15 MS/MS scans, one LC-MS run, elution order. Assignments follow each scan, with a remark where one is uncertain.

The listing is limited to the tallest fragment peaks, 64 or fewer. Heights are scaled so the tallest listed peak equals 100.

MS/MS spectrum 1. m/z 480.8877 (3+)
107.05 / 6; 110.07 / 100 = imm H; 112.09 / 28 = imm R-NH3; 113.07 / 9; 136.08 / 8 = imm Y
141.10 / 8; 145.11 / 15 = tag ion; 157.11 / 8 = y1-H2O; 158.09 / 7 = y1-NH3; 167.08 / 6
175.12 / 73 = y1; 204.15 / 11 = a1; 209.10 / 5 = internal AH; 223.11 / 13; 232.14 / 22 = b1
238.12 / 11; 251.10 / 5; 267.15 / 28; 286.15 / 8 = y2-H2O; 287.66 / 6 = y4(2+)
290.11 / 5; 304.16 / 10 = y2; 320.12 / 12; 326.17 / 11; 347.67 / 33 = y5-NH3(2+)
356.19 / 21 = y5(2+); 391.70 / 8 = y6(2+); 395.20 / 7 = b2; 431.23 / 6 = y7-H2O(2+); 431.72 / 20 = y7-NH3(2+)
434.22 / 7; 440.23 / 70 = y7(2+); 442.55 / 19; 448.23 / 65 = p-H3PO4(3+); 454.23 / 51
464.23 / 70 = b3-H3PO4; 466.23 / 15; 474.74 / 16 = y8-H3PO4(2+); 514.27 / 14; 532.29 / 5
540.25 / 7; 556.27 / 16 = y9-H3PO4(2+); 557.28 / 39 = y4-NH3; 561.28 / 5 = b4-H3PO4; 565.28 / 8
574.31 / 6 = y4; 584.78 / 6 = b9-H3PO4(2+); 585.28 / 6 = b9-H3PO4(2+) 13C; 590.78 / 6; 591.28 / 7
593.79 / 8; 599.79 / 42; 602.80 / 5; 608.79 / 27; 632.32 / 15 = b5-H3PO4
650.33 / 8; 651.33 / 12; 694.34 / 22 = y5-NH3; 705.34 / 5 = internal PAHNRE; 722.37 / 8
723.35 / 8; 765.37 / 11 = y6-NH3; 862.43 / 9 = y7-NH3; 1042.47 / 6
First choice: [iTRAQ4plex]-SYS[Phospho]PAHNRER (confidence 99%)
Modifications: an iTRAQ 4-plex tag on the N-terminus and phosphorylation on S3; Intensity explained: 67%; Cleavages seen: 8 of 9; Measured neutral mass: 1439.641 Da; Order taken from the database: N7-R8

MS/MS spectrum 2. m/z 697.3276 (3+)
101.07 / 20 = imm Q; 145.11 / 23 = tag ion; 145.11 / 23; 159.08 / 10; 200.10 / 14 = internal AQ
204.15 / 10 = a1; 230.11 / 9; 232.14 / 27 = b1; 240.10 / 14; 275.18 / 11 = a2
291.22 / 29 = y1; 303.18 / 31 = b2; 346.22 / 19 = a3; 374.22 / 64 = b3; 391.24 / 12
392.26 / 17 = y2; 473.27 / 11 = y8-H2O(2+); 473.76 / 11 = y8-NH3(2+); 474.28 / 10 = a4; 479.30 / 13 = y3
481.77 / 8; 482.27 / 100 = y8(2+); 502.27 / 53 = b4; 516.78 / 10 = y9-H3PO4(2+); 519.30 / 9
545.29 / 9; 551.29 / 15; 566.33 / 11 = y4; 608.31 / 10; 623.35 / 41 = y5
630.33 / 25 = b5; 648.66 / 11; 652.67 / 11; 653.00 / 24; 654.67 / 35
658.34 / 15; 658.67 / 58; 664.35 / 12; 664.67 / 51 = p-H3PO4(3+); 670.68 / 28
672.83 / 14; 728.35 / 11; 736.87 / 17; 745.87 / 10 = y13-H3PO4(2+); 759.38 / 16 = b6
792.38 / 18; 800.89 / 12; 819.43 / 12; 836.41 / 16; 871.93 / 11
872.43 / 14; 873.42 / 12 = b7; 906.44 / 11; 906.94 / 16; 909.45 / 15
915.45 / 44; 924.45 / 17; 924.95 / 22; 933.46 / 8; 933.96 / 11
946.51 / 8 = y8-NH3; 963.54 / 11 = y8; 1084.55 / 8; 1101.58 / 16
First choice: [iTRAQ4plex]-SAAQQENSS[Phospho]PSRGSSTK[iTRAQ4plex] (confidence 98%)
Modifications: an iTRAQ 4-plex tag on the N-terminus, phosphorylation on S9 and an iTRAQ 4-plex tag on K17; Intensity explained: 52%; Cleavages seen: 13 of 16; Measured neutral mass: 2088.961 Da; Order taken from the database: S8-S9, P10-R12

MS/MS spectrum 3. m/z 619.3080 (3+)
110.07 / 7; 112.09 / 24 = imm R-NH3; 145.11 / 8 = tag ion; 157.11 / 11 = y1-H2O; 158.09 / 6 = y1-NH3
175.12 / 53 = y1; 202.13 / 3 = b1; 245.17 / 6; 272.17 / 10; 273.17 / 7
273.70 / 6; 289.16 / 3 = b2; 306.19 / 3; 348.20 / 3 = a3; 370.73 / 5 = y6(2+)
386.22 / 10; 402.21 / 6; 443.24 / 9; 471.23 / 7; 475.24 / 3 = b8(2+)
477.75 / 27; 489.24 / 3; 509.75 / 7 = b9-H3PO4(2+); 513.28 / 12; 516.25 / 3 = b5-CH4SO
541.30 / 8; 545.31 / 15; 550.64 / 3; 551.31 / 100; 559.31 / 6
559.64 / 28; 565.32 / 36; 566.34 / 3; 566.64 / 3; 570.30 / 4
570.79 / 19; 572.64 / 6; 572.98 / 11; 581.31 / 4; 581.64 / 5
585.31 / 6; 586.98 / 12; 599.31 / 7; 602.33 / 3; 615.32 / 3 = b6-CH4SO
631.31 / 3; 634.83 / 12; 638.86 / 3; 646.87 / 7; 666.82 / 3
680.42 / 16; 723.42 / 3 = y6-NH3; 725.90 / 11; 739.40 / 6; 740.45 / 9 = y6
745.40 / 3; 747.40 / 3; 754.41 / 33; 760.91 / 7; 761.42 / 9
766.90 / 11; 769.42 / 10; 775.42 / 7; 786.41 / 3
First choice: [iTRAQ4plex]-GSSM[Oxidation]GVRNS[Phospho]PQALRR (confidence 85%)
Modifications: an iTRAQ 4-plex tag on the N-terminus, oxidation on M4 and phosphorylation on S9; Intensity explained: 21%; Cleavages seen: 5 of 14; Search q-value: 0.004; Measured neutral mass: 1854.902 Da; Order taken from the database: S3-N8, P10-R14

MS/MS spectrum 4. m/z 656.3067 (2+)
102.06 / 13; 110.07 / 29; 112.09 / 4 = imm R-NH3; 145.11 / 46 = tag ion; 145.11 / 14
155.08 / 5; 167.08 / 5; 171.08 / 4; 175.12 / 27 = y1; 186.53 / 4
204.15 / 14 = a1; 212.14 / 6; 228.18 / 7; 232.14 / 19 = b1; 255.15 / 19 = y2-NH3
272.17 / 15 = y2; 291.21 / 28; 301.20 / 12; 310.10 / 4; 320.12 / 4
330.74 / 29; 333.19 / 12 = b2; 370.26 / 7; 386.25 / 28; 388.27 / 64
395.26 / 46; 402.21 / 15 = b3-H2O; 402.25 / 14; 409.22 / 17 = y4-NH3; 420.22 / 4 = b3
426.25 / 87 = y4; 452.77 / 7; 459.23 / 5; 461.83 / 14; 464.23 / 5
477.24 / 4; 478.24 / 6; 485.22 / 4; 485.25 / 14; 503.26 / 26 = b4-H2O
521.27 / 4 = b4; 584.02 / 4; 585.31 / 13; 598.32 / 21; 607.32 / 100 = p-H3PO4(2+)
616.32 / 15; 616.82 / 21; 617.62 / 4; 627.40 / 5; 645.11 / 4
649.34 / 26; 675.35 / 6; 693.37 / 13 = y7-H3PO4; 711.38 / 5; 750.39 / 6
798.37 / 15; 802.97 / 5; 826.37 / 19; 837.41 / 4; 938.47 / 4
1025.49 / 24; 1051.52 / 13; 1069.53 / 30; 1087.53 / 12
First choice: [iTRAQ4plex]-STSTPTS[Phospho]PGPR (confidence 75%) or [iTRAQ4plex]-STST[Phospho]PTSPGPR (confidence 15%) or [iTRAQ4plex]-STSTPT[Phospho]SPGPR (confidence 5%)
Same sequence; the site is what is uncertain.
Measured neutral mass: 1310.599 Da

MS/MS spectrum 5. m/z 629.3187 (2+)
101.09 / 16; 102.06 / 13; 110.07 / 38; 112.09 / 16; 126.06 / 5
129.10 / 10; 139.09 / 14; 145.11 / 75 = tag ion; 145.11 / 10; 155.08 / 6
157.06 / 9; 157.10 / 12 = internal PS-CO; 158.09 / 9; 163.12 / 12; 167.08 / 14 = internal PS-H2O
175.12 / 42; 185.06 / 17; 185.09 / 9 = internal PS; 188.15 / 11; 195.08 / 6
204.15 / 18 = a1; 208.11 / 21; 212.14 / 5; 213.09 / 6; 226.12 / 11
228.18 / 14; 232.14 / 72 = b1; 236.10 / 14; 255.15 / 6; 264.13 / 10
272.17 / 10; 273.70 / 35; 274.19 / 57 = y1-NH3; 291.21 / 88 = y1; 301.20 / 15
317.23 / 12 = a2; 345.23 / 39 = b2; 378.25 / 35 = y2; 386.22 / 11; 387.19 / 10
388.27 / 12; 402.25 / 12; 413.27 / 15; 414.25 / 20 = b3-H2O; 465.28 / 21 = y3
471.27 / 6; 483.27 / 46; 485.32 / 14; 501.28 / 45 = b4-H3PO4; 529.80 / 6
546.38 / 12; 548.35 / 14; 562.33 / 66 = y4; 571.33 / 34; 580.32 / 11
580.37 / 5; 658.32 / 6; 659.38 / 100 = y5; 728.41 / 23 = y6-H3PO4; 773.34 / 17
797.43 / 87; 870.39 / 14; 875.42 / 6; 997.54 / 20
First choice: [iTRAQ4plex]-SLSS[Phospho]PPSSK[iTRAQ4plex] (confidence 80%) or [iTRAQ4plex]-SLS[Phospho]SPPSSK[iTRAQ4plex] (confidence 15%)
Same sequence; the site is what is uncertain.
Measured neutral mass: 1256.623 Da

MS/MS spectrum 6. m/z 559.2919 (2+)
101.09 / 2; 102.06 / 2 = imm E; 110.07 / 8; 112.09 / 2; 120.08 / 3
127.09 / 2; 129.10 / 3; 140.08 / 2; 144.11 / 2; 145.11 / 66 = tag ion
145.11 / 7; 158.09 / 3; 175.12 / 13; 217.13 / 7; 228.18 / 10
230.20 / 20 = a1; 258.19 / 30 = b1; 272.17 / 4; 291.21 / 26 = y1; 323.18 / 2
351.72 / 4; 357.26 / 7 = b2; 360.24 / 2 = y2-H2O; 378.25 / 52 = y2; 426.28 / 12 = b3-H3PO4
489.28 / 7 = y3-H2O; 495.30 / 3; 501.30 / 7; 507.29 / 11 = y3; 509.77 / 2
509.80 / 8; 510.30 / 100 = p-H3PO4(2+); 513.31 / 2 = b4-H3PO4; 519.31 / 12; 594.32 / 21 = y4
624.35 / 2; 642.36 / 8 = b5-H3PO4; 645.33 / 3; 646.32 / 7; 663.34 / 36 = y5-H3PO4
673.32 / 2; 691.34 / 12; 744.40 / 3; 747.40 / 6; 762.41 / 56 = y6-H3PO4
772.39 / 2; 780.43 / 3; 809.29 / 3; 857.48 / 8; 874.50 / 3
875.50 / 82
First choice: [iTRAQ4plex]-LVS[Phospho]SESK[iTRAQ4plex] (confidence 99%)
Modifications: an iTRAQ 4-plex tag on the N-terminus, phosphorylation on S3 and an iTRAQ 4-plex tag on K7; Intensity explained: 65%; Cleavages seen: 6 of 6; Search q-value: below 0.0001; Measured neutral mass: 1116.569 Da; Order taken from the database: none

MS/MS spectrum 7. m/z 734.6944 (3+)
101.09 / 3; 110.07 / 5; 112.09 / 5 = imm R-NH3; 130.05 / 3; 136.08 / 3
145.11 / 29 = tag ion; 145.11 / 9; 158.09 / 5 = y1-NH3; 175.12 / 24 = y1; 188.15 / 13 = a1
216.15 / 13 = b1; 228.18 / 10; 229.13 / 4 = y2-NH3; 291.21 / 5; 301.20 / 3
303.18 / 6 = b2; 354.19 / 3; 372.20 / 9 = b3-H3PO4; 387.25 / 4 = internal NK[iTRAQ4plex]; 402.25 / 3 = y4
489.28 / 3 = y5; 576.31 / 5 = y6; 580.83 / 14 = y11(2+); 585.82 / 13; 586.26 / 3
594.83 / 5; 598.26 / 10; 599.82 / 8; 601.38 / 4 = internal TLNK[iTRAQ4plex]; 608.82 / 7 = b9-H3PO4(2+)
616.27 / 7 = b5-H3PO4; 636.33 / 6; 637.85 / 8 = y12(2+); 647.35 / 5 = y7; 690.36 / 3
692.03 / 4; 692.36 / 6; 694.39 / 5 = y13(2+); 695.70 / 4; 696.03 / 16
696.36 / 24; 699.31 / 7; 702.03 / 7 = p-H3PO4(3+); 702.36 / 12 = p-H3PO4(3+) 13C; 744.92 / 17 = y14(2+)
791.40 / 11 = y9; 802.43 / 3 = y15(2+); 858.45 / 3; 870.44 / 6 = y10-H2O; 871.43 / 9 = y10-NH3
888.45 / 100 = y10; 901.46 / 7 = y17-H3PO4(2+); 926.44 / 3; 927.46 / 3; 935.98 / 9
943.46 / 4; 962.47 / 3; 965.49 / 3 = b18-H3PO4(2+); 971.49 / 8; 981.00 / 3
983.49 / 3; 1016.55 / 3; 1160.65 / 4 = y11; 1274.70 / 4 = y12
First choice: [iTRAQ4plex]-ASS[Phospho]EDTLNK[iTRAQ4plex]PGSASSGVAR (confidence 98%)
Modifications: an iTRAQ 4-plex tag on the N-terminus, phosphorylation on S3 and an iTRAQ 4-plex tag on K9; Intensity explained: 65%; Cleavages seen: 14 of 18; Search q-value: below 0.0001; Measured neutral mass: 2201.061 Da; Order taken from the database: S3-E4, G11-S12, G16-A18

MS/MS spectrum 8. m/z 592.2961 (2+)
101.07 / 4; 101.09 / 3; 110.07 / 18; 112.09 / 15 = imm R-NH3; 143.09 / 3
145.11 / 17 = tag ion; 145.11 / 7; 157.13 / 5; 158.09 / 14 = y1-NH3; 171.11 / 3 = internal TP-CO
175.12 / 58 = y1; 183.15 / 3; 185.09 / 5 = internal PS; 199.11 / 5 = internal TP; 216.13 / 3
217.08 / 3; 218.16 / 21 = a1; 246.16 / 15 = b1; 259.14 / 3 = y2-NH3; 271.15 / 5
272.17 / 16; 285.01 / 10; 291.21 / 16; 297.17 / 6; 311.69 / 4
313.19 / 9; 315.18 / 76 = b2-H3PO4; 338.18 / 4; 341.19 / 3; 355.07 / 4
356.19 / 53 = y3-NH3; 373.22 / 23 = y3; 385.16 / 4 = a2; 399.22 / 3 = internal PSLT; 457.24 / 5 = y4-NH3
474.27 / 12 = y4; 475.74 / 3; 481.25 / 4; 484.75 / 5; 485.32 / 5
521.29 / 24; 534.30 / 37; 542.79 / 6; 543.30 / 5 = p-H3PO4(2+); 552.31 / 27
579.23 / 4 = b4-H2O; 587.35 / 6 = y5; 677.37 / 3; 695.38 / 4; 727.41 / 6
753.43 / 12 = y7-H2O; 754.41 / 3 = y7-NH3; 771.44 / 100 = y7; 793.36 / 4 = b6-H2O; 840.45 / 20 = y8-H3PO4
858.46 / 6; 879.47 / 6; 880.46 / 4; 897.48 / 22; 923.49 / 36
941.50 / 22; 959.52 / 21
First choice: [iTRAQ4plex]-TS[Phospho]PSLTPTR (confidence 98%)
Modifications: an iTRAQ 4-plex tag on the N-terminus and phosphorylation on S2; Intensity explained: 57%; Cleavages seen: 6 of 8; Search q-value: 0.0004; Measured neutral mass: 1182.578 Da; Order taken from the database: P3-S4, P7-T8

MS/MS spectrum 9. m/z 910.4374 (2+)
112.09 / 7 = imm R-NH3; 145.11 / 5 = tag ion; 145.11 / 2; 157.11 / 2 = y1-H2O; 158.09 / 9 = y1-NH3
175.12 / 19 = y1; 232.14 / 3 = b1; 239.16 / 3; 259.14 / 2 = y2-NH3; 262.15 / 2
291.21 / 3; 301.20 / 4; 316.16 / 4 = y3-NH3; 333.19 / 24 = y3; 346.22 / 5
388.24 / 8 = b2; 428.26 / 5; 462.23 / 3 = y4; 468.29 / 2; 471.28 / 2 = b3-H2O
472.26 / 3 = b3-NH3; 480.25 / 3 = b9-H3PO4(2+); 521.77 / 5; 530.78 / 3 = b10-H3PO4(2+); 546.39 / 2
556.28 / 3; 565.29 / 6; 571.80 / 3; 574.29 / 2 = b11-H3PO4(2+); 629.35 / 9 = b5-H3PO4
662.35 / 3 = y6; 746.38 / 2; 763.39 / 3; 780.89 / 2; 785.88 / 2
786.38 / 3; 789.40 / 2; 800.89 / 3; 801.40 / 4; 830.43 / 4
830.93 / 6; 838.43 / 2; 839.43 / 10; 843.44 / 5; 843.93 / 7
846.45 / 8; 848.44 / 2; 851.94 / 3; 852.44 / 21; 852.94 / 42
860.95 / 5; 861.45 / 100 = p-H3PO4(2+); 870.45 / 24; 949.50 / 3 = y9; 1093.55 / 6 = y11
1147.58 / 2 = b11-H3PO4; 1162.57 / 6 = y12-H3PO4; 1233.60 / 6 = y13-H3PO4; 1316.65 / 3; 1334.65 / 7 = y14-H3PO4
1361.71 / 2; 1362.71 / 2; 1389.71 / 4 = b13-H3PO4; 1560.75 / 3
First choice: [iTRAQ4plex]-SRTAS[Phospho]GSSVTSLEGTR (confidence 95%)
Modifications: an iTRAQ 4-plex tag on the N-terminus and phosphorylation on S5; Intensity explained: 53%; Cleavages seen: 8 of 15; Measured neutral mass: 1818.860 Da; Order taken from the database: T3-S5, G6-S7, S8-T10, S11-L12, G14-T15

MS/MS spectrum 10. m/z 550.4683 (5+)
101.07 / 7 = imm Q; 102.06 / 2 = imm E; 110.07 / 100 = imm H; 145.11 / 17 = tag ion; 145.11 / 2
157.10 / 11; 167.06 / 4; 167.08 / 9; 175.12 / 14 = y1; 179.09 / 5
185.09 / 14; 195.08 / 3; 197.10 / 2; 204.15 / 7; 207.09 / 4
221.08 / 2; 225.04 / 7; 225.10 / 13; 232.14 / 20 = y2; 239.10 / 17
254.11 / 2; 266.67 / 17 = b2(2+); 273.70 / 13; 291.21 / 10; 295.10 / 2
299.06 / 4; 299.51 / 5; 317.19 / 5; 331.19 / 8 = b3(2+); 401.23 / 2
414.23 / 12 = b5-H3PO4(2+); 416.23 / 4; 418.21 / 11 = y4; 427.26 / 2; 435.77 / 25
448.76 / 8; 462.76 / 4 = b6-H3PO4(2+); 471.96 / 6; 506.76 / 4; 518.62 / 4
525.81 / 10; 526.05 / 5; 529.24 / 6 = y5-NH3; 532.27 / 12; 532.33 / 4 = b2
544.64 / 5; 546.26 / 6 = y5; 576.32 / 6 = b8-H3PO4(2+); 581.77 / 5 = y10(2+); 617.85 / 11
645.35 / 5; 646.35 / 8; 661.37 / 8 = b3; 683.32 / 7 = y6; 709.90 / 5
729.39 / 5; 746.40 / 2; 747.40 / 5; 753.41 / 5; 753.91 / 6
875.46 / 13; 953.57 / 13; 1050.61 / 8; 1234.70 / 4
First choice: [iTRAQ4plex]-K[iTRAQ4plex]DEPS[Phospho]PLNLSHHNLDHQGEGR (confidence 99%)
Modifications: an iTRAQ 4-plex tag on the N-terminus, an iTRAQ 4-plex tag on K1 and phosphorylation on S5; Intensity explained: 44%; Cleavages seen: 8 of 20; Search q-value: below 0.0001; Measured neutral mass: 2747.305 Da; Order taken from the database: K1-D2, P4-H11, H12-D15, G18-E19

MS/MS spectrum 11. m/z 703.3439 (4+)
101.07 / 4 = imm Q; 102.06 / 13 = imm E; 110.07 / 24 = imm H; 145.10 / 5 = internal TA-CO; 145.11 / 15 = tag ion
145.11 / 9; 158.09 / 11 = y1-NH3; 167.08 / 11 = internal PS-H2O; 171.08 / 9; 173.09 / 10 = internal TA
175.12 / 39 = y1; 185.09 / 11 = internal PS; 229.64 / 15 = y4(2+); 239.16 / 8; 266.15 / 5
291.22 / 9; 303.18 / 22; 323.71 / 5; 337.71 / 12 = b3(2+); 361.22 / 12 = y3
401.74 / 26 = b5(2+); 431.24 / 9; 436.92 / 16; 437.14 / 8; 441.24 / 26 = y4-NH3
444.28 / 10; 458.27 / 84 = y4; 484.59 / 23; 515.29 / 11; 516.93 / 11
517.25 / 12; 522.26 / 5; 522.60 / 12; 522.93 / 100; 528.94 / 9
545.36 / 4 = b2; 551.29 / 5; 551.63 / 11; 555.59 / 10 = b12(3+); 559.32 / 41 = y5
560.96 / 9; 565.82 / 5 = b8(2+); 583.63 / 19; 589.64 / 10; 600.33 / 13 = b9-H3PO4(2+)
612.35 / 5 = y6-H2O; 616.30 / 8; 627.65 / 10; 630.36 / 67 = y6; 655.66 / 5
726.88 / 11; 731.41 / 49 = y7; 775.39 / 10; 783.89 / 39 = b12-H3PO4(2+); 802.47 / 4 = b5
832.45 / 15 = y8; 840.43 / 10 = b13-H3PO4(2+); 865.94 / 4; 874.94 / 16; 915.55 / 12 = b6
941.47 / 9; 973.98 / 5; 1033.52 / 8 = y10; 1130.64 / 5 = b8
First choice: [iTRAQ4plex]-QK[iTRAQ4plex]EAGLSQS[Phospho]HDDLSNTTATPSVR (confidence 95%)
Modifications: an iTRAQ 4-plex tag on the N-terminus, an iTRAQ 4-plex tag on K2 and phosphorylation on S9; Intensity explained: 59%; Cleavages seen: 14 of 22; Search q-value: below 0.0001; Measured neutral mass: 2809.346 Da; Order taken from the database: Q1-K2, A4-G5, S7-Q8, S9-D12, S14-N15, S21-V22

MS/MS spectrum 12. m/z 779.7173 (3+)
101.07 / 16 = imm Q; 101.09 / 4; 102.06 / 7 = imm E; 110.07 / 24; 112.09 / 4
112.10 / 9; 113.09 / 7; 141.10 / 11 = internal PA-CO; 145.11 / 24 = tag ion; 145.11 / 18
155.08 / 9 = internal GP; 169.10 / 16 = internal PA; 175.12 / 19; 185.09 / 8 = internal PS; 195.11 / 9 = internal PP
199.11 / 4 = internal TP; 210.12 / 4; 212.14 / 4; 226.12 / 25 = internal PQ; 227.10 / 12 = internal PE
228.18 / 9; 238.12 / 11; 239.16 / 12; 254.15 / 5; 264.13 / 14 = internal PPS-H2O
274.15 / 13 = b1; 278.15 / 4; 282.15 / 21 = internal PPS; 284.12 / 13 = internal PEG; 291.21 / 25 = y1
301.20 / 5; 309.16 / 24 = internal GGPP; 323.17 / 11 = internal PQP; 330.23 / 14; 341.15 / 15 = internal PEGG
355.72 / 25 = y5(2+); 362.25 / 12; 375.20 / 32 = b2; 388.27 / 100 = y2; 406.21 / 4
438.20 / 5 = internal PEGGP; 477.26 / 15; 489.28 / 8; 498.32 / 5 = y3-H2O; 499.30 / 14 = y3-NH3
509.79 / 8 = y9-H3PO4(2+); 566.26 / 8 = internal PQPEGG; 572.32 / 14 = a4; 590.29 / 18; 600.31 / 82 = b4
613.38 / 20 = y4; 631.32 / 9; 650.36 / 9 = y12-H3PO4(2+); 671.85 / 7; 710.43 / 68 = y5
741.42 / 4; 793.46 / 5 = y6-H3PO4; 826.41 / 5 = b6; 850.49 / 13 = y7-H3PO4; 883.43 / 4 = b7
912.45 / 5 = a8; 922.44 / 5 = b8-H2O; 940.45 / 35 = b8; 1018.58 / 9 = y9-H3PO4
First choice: [iTRAQ4plex]-ETPQPEGGPPSPAGT[Phospho]PPQPK[iTRAQ4plex] (confidence 98%)
Modifications: an iTRAQ 4-plex tag on the N-terminus, phosphorylation on T15 and an iTRAQ 4-plex tag on K20; Intensity explained: 76%; Cleavages seen: 10 of 19; Measured neutral mass: 2336.130 Da; Order taken from the database: P3-Q4, P5-E6, P9-T15, P17-Q18

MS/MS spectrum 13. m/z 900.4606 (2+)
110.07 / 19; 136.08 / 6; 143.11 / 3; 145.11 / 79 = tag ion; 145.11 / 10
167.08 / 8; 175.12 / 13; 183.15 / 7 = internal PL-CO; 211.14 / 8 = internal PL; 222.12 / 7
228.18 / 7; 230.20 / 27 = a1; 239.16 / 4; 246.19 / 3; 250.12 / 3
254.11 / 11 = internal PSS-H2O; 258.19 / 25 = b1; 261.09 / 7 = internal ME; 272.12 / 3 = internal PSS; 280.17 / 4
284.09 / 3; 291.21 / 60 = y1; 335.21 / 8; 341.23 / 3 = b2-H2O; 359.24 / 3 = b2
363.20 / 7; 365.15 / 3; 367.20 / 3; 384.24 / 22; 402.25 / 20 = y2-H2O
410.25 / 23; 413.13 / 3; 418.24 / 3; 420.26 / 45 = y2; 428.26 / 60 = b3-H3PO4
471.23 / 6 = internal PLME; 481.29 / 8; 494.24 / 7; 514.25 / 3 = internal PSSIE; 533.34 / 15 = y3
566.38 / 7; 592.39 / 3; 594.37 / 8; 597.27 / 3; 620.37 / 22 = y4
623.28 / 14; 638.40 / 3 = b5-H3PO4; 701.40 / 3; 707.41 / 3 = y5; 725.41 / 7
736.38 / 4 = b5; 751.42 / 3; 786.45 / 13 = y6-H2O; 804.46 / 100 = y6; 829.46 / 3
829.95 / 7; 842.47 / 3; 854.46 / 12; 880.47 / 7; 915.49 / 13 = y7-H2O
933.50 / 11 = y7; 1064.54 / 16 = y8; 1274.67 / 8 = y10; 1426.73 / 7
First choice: [iTRAQ4plex]-ITS[Phospho]PLMEPSSIEK[iTRAQ4plex] (confidence 98%)
Modifications: an iTRAQ 4-plex tag on the N-terminus, phosphorylation on S3 and an iTRAQ 4-plex tag on K13; Intensity explained: 69%; Cleavages seen: 11 of 12; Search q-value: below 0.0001; Measured neutral mass: 1798.907 Da; Order taken from the database: P4-L5

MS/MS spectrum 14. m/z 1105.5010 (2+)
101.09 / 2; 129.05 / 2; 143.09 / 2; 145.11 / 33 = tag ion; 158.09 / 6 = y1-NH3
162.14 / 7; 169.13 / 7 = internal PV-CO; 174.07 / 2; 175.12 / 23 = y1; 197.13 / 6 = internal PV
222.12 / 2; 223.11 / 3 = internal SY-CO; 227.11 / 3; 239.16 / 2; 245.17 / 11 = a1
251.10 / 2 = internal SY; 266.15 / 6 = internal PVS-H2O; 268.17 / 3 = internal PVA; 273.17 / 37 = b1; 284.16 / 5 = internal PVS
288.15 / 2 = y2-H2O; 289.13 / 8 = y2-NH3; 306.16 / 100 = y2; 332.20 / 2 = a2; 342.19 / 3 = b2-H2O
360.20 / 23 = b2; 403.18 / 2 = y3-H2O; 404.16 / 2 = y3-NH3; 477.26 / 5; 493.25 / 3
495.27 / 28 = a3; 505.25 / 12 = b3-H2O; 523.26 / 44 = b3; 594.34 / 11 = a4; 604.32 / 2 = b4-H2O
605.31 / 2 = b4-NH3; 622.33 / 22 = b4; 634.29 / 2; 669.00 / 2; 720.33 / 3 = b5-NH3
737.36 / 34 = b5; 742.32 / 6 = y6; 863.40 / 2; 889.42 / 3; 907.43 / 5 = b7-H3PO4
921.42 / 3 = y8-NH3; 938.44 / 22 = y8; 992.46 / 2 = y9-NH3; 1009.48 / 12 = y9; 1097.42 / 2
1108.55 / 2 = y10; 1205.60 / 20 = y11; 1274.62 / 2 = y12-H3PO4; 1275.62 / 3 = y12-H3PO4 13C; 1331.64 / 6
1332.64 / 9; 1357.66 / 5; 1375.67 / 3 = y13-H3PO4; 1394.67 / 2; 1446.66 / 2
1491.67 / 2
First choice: [iTRAQ4plex]-QSYVDTS[Phospho]PVAPVSYADMR (confidence 85%) or [iTRAQ4plex]-QSYVDT[Phospho]SPVAPVSYADMR (confidence 10%)
Same sequence; the site is what is uncertain.
Modifications: an iTRAQ 4-plex tag on the N-terminus and phosphorylation on S7; Intensity explained: 89%; Cleavages seen: 12 of 17; Measured neutral mass: 2208.987 Da; Order taken from the database: T6-S7, P11-V12, S13-D16

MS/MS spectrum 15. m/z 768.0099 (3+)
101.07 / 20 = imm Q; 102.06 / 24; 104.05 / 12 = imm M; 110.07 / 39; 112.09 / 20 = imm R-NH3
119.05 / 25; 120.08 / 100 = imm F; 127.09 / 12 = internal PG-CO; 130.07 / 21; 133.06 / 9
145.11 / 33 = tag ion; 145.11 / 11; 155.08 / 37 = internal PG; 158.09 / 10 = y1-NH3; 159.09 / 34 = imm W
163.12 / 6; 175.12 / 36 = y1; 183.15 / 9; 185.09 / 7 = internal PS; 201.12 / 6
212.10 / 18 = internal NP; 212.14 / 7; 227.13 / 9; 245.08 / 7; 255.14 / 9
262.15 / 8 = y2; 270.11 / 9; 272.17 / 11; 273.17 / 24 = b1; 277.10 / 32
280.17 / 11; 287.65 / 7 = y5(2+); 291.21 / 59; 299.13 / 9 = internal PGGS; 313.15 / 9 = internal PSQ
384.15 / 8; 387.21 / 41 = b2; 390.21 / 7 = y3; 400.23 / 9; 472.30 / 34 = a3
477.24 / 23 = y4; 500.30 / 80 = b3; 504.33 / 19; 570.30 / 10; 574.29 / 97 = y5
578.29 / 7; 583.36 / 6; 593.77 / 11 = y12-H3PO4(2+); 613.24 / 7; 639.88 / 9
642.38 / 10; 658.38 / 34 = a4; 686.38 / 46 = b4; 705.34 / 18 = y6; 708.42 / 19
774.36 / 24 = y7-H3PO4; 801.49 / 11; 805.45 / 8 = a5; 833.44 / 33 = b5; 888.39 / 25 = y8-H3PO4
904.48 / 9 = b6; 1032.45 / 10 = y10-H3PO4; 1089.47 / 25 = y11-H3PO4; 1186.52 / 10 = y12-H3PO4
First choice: [iTRAQ4plex]-QNLWFANPGGSNS[Phospho]MPSQSR (confidence 98%)
Modifications: an iTRAQ 4-plex tag on the N-terminus and phosphorylation on S13; Intensity explained: 69%; Cleavages seen: 12 of 18; Measured neutral mass: 2301.008 Da; Order taken from the database: N7-S13

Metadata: The sample was taken from Mus musculus. Experimental condition: material: primary astrocytes; extract: singly phosphorylated peptides; fraction: 2. Digestion protease: trypsin. The peptides were measured on Q Exactive.